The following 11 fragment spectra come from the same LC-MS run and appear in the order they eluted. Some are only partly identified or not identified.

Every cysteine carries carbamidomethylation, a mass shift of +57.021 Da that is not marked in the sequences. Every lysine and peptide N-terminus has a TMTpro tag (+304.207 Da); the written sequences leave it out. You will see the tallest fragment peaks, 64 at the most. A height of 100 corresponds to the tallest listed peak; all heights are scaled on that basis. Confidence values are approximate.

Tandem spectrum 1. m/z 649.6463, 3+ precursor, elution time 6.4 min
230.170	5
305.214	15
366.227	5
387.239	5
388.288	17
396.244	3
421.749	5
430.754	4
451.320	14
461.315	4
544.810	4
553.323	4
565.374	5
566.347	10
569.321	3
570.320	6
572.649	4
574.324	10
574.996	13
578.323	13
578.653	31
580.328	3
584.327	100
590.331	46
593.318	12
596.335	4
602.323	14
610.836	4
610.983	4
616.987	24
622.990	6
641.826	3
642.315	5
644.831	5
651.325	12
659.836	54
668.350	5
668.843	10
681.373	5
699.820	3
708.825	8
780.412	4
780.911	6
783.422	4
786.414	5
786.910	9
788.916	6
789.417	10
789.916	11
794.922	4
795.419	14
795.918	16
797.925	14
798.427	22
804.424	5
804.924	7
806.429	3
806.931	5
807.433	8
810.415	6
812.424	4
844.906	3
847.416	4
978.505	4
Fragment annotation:
ion	m/z
y1 +K	451.320
y2 +D	566.347
y3 +D	681.373
y4 +E	810.415
b1 +R	461.315
y6-H3PO4	978.505
b4-H3PO4++	387.239
b9-H3PO4++	699.820
p-H3PO4+++	616.987
tag ion	305.214
Possible identities:
#1 RS[Phospho]SRS[Phospho]VEDDK	tentative
#2 RSS[Phospho]RS[Phospho]VEDDK	speculative
The fragments leave the site open.

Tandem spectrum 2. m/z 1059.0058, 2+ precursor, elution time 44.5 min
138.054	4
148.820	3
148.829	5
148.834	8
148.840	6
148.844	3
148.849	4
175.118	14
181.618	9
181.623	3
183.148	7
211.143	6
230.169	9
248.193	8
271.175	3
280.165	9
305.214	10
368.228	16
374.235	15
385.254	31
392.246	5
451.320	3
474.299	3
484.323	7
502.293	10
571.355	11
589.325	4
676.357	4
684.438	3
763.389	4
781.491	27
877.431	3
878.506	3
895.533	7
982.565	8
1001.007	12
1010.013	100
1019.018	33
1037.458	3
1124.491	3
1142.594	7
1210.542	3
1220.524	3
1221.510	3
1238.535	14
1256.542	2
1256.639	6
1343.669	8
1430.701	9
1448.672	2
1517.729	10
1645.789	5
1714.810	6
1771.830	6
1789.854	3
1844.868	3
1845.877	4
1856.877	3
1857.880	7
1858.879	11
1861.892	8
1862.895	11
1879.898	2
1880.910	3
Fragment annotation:
ion	m/z
y1 +R	175.118
y3 +PL	385.254
y4 +V	484.323
y5 +S	571.355
y6 +I	684.438
y7 +P	781.491
y8 +N	895.533
y9 +S	982.565
y10 +C	1142.594
y11 +N	1256.639
y12 +S	1343.669
y13 +S	1430.701
y14 +S	1517.729
y15 +Q	1645.789
y2-NH3	271.175
y3-NH3	368.228
y8-NH3	878.506
b2-H3PO4	502.293
b3-H3PO4	589.325
b4-H3PO4	676.357
b5-H3PO4	763.389
b6-H3PO4	877.431
b7-H3PO4	1037.458
b8-H3PO4	1124.491
b9-H3PO4	1238.535
b11-H3PO4	1448.672
p-H3PO4++	1010.013
int PI-CO	183.148
int PI	211.143
tag ion	305.214
Possible identities:
#1 S[Phospho]QSSSNCSNPISVPLR	firm
Calculated mass: 2115.9945 Da | Share of listed intensity explained: 61%

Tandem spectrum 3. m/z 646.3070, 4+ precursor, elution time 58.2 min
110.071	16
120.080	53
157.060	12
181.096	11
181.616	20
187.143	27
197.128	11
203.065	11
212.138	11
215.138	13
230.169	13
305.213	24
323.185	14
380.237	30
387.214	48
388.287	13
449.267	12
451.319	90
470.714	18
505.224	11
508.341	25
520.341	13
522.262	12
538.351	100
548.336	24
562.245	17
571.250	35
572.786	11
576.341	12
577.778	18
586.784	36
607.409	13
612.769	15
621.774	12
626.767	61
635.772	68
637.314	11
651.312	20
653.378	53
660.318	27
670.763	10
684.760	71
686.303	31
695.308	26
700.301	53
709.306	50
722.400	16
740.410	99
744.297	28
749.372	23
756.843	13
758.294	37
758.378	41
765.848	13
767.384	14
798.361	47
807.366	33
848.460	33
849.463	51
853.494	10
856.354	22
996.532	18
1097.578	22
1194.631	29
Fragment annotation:
ion	m/z
y1 +K	451.319
y2 +S	538.351
y3 +D	653.378
y4 +S	740.410
y5 +I	853.494
b2 +RD	576.341
b8++	684.760
b9++ +F	758.294
y2-H2O	520.341
y4-H2O	722.400
b3-H3PO4++	323.185
b4-H3PO4++	387.214
b5-H3PO4++	470.714
b7-H3PO4++	571.250
b8-H3PO4++	635.772
b9-H3PO4++	709.306
b10-H3PO4++	765.848
b11-H2O++	856.354
int LT-CO	187.143
int LT-H2O	197.128
int SD	203.065
int LT	215.138
imm(F)	120.080
tag ion	305.213
Possible identities:
#1 RDS[Phospho]QS[Phospho]SNEFLTISDSK	good
#2 RDS[Phospho]QSS[Phospho]NEFLTISDSK	speculative
The fragments leave the site open.
Calculated mass: 2581.1959 Da | Share of listed intensity explained: 50%

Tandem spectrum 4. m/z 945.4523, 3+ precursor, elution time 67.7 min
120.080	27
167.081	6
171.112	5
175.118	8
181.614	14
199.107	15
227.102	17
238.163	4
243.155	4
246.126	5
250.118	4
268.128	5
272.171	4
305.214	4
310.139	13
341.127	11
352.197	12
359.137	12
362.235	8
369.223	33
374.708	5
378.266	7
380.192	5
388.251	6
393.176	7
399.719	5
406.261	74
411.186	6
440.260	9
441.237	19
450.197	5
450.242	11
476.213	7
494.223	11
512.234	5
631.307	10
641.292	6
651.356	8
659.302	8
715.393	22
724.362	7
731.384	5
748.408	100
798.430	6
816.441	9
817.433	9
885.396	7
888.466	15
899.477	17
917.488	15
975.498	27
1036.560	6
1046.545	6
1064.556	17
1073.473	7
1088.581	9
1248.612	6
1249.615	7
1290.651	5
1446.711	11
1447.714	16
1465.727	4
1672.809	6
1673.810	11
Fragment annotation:
ion	m/z
y1 +R	175.118
y2 +P	272.171
y3 +P	369.223
y4 +A	440.260
y6 +PN	651.356
y7 +P	748.408
y7++	374.708
y10 +SAS[Phospho]	1073.473
b1 +T	406.261
b4 +PPD	715.393
b5 +T	816.441
b6 +T	917.488
b7 +F	1064.556
b9 +PE	1290.651
y3-NH3	352.197
y7-NH3	731.384
y8-H3PO4	817.433
y9-H3PO4	888.466
y10-H3PO4	975.498
y11-H3PO4	1088.581
y12-H3PO4	1248.612
y14-H3PO4	1446.711
y16-H3PO4	1672.809
b5-H2O	798.430
b6-H2O	899.477
b7-H2O	1046.545
a1	378.266
a7	1036.560
int PT-CO	171.112
int PT	199.107
int PE	227.102
int PPD	310.139
int PTC-H2O	341.127
int PTC	359.137
int PPNA	380.192
int PPDT	411.186
int PPDTT	512.234
int PPDTTF	659.302
imm(F)	120.080
tag ion	305.214
y12-H3PO4 isotope	1249.615
y14-H3PO4 isotope	1447.714
y16-H3PO4 isotope	1673.810
Possible identities:
#1 TPPDTTFPEPTCLSAS[Phospho]PPNAPPR	firm
Calculated mass: 2833.3319 Da | Share of listed intensity explained: 80%

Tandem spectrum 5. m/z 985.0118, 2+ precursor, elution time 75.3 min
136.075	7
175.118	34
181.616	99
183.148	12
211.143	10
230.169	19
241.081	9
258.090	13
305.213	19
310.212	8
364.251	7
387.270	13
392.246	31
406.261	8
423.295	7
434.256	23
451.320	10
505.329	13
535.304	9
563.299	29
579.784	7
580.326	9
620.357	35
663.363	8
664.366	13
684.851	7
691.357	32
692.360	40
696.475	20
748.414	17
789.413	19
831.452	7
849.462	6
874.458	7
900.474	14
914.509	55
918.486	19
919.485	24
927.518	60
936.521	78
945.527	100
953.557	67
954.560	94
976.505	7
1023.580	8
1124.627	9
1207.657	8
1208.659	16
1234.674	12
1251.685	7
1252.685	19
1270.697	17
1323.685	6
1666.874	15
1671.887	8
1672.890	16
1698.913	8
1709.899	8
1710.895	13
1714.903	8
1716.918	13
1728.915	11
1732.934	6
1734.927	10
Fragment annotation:
ion	m/z
y1 +R	175.118
y3 +LV	387.270
y6 +PLV	696.475
y8 +PC	953.557
b1 +S	392.246
b2 +L	505.329
b3 +D	620.357
b4 +Q	748.414
b5 +T	849.462
y11-H3PO4	1251.685
b5-H2O	831.452
b6-H3PO4	918.486
a1	364.251
int PLV	310.212
int PLVL	423.295
tag ion	305.213
Possible identities:
#1 SLDQTS[Phospho]PCPLVLVR	firm
Calculated mass: 1968.0076 Da | Share of listed intensity explained: 23%

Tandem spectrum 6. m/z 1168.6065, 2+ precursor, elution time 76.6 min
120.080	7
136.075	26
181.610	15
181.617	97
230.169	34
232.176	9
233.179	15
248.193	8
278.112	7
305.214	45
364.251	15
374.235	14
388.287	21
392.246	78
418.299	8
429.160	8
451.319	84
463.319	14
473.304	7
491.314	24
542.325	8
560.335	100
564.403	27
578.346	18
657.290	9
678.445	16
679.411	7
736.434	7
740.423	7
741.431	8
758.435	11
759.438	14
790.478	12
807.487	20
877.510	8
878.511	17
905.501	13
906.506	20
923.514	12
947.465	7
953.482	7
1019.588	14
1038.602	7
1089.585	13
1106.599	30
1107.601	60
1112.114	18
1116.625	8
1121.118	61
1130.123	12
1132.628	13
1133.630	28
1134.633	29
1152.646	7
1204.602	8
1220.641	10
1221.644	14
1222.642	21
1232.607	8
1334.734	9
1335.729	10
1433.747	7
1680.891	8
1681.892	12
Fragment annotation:
ion	m/z
y1 +K	451.319
y2 +L	564.403
y3 +N	678.445
y4 +E	807.487
y7 +PSD	1106.599
y8 +N	1220.641
b1 +S	392.246
b2 +V	491.314
b3 +S	578.346
b2-H2O	473.304
b3-H2O	560.335
b5-H3PO4	758.435
b6-H3PO4	905.501
b8-H3PO4	1132.628
a1	364.251
a2	463.319
int PSDE	429.160
imm(F)	120.080
tag ion	305.214
y8 isotope	1221.644
y8 2nd isotope	1222.642
Possible identities:
#1 SVSPT[Phospho]FLNPSDENLK	fair
#2 SVS[Phospho]PTFLNPSDENLK	speculative
The fragments leave the site open.

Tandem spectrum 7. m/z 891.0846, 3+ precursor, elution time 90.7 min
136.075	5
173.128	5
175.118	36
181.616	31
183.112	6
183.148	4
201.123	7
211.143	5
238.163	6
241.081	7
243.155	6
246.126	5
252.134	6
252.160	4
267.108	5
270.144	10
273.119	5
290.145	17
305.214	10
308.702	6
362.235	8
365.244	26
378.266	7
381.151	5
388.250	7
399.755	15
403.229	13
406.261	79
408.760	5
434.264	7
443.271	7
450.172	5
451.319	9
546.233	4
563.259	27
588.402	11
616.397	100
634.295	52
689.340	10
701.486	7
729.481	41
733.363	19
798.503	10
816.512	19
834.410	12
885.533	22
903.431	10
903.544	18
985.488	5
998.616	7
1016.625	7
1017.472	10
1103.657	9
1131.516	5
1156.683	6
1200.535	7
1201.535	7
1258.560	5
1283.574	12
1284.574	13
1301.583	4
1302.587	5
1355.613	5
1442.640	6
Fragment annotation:
ion	m/z
y1 +R	175.118
y2 +D	290.145
y3 +I	403.229
y4 +C	563.259
y5 +A	634.295
y6 +V	733.363
y7 +T	834.410
b1 +T	406.261
b3 +PL	616.397
b4 +L	729.481
b5 +S	816.512
b6 +S	903.544
b7 +L	1016.625
b8 +S	1103.657
y2-NH3	273.119
y4-NH3	546.233
y8-H3PO4	903.431
y9-H3PO4	1017.472
y10-H3PO4	1131.516
b5-H2O	798.503
b6-H2O	885.533
b7-H2O	998.616
b9-H2O	1156.683
a1	378.266
a3	588.402
a4	701.486
int LS-CO	173.128
int LS-H2O	183.112
int PL-CO	183.148
int LS	201.123
int PL	211.143
tag ion	305.214
Possible identities:
#1 TPLLSSLSATS[Phospho]NNS[Phospho]TVACIDR	fair
#2 TPLLSSLSAT[Phospho]SNNS[Phospho]TVACIDR	speculative
The fragments leave the site open.

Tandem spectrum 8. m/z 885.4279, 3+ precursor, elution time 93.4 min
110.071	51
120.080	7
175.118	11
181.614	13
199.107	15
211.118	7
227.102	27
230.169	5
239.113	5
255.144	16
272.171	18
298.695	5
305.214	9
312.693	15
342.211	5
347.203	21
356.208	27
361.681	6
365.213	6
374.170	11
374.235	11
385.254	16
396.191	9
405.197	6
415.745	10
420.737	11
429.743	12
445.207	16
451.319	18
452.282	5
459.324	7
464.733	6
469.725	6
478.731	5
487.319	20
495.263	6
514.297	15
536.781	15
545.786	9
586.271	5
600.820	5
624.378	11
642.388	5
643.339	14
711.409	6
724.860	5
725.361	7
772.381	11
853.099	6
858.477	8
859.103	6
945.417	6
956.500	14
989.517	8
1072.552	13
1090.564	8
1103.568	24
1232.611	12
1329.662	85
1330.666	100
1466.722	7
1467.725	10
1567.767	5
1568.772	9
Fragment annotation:
ion	m/z
y1 +R	175.118
y2 +P	272.171
y3 +L	385.254
y4 +E	514.297
y5 +E	643.339
y6 +E	772.381
y8 +AI	956.500
y9 +F	1103.568
y10 +E	1232.611
y11 +P	1329.662
y12 +H	1466.722
y13 +T	1567.767
b3++ +S[Phospho]IH	361.681
b4++ +S	405.197
b5++ +F	478.731
y2-NH3	255.144
y12-H2O++	724.860
b2-H3PO4	487.319
b3-H3PO4	624.378
b3-H3PO4++	312.693
b4-H3PO4	711.409
b4-H3PO4++	356.208
b4-H2O++	396.191
b5-H3PO4	858.477
b5-H3PO4++	429.743
b5-H2O++	469.725
b6-H3PO4	989.517
b6-H3PO4++	495.263
b7-H3PO4	1090.564
b7-H3PO4++	545.786
int PE-CO	199.107
int TH-CO	211.118
int PE	227.102
int TH	239.113
int PEF	374.170
int PEFA	445.207
imm(H)	110.071
imm(F)	120.080
tag ion	305.214
y12-H2O++ isotope	725.361
y11 isotope	1330.666
y12 isotope	1467.725
y13 isotope	1568.772
Possible identities:
#1 S[Phospho]IHSFMTHPEFAIEEELPR	firm
Calculated mass: 2653.2572 Da | Share of listed intensity explained: 79%

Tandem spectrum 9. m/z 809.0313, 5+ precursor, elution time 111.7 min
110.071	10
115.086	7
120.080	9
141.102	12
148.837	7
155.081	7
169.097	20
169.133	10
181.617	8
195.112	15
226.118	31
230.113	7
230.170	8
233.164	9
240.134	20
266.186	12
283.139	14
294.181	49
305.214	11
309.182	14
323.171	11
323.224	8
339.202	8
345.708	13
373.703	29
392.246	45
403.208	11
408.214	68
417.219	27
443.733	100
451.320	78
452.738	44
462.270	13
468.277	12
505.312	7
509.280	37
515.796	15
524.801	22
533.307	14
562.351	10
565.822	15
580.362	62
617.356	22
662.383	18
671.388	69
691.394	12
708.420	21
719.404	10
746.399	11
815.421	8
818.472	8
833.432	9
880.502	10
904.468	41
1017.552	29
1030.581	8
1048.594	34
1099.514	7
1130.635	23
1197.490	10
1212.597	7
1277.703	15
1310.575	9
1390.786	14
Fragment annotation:
ion	m/z
y1 +K	451.320
y2 +E	580.362
y3 +Q	708.420
y5 +AT	880.502
y7 +PA	1048.594
y7++	524.801
y10++ +PPV	671.388
b1 +S	392.246
b3 +PQ	617.356
b4 +E	746.399
b5 +S	833.432
b6 +A	904.468
b7 +L	1017.552
b8 +L	1130.635
b9 +F	1277.703
b10 +I	1390.786
y2-H2O	562.351
y3-NH3	691.394
y3-H2O++	345.708
y7-H2O	1030.581
y7-H2O++	515.796
y8-NH3++	565.822
y10-H2O++	662.383
b5-H2O	815.421
int PA-CO	141.102
int GP	155.081
int PA	169.097
int PP	195.112
int PQ	226.118
int TQ	230.113
int PAA	240.134
int GPQ	283.139
int PPV	294.181
int PQL	339.202
int PPVPA	462.270
int PQLPP	533.307
imm(H)	110.071
imm(F)	120.080
tag ion	305.214
Possible identities:
#1 SPQESALLFIPVHS[Phospho]PSTEGPQLPPVPAATQEK	fair
#2 SPQESALLFIPVHSPS[Phospho]TEGPQLPPVPAATQEK	speculative
#3 SPQESALLFIPVHSPST[Phospho]EGPQLPPVPAATQEK	speculative
The fragments leave the site open.

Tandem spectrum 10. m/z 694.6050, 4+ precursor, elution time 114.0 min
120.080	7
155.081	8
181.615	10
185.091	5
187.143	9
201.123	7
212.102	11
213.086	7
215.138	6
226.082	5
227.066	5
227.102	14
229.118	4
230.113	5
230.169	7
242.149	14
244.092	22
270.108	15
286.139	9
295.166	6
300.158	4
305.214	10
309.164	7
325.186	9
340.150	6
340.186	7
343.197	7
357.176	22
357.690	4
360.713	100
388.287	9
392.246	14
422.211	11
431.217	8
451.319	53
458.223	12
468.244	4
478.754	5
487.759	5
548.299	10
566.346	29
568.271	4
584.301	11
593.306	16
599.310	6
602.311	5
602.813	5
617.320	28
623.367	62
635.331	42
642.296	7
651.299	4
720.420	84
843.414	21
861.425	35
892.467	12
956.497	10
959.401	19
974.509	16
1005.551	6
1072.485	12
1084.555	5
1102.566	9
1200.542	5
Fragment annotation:
ion	m/z
y1 +K	451.319
y2 +D	566.346
y3 +G	623.367
y4 +P	720.420
y4++	360.713
y6 +GD	892.467
y7 +L	1005.551
b1 +S	392.246
b6	959.401
b7 +L	1072.485
b8 +Q	1200.542
b3-H2O	548.299
b4-H3PO4	635.331
b6-H3PO4	861.425
b7-H3PO4	974.509
b8-H3PO4	1102.566
int PG	155.081
int DP-CO	185.091
int TL-CO	187.143
int DI-CO	201.123
int QT-H2O	212.102
int DP	213.086
int TL	215.138
int PE	227.102
int DI	229.118
int QT	230.113
int LQ	242.149
int QD	244.092
int GDP	270.108
int LGD	286.139
int LQT-H2O	325.186
int PEL	340.186
int LQT	343.197
int LQD	357.176
int TLQD	458.223
int PELQ	468.244
tag ion	305.214
Possible identities:
#1 SSSS[Phospho]PELQTLQDILGDPGDK	tentative
#2 SSS[Phospho]SPELQTLQDILGDPGDK	speculative
#3 SS[Phospho]SSPELQTLQDILGDPGDK	speculative
The fragments leave the site open.

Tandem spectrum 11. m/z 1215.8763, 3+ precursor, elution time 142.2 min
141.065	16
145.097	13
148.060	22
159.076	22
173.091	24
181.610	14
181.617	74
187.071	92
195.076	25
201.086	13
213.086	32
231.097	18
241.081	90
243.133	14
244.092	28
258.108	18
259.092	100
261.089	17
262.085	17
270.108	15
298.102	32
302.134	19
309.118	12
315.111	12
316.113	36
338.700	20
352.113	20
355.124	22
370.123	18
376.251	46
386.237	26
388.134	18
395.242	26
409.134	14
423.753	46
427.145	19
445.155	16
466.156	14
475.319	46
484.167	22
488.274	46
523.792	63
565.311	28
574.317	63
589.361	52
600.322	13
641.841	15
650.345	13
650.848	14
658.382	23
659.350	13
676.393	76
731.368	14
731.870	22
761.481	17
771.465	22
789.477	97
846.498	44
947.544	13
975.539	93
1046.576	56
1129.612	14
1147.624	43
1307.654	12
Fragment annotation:
ion	m/z
y1 +E	148.060
b1 +A	376.251
b2 +V	475.319
b3 +N	589.361
b4 +S	676.393
b5 +L	789.477
b6 +G	846.498
b7 +E	975.539
b8 +A	1046.576
b9 +T	1147.624
b10 +C	1307.654
y2-H2O	259.092
y3-H2O	388.134
b4-H2O	658.382
b5-H2O	771.465
b9-H2O	1129.612
a5	761.481
a7	947.544
int GEG	244.092
int GEA	258.108
int EEG-H2O	298.102
int EAT	302.134
int EEG	316.113
int EEGE	445.155
Possible identities:
#1 AVNSLGEATCTAELIVETMEEGEGEGEEEEE	good
Calculated mass: 3644.6042 Da | Share of listed intensity explained: 47%

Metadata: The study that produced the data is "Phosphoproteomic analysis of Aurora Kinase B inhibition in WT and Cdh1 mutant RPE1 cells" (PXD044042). Organism: Homo sapiens. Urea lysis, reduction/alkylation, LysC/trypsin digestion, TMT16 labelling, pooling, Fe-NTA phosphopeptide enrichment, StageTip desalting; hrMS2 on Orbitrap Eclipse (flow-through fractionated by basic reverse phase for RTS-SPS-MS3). Conditions of this sample: strain: RPE1; material: cells; tmt mix: wild type and Cdh1 mutant, barasertib and untreated. Protease used: trypsin. Data were collected with HCD fragmentation on Orbitrap Eclipse.